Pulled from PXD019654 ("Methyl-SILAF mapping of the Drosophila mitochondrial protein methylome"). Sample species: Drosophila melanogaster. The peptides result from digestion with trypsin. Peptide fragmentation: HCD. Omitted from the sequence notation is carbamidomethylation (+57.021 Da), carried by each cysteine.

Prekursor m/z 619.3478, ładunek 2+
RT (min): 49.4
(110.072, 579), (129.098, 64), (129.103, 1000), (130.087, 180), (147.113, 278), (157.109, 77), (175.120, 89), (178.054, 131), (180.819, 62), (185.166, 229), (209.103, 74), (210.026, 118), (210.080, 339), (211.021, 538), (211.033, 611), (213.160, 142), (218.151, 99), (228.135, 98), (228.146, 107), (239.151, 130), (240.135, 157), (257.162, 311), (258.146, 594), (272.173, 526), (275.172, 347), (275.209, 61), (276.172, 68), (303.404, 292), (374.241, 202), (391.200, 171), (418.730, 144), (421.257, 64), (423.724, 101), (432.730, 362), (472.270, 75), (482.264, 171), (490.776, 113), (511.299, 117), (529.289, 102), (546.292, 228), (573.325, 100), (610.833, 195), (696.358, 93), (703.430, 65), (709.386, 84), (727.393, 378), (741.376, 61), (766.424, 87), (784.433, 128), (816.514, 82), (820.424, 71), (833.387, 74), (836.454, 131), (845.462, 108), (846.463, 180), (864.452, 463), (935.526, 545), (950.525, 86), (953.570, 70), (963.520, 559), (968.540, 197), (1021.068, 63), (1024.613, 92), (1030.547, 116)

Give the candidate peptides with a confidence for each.
RAPFGPTHVQK
Est. probability: 99%

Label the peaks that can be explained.
147.113,y1
275.172,y2
374.241,y3
511.299,y4
766.424,y7
228.146,b2
472.270,b4
529.289,b5
727.393,b7
864.452,b8
432.730,b8^2
963.520,b9
482.264,b9^2
546.292,b10^2
129.103,y1-H2O
130.087,y1-NH3
257.162,y2-H2O
258.146,y2-NH3
423.724,b8-H2O^2
836.454,a8
935.526,a9
610.833,p-NH3^2
110.072,imm(H)

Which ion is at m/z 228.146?
m/z 228.146 is labelled b2, which refers to the first 2 residues (RA), charge 1+.

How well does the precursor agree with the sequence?
m/z calculated: 619.3436. Resulting error: +6.7 ppm.

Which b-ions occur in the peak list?
b2, b4, b5, b7, b8, b9 and b10.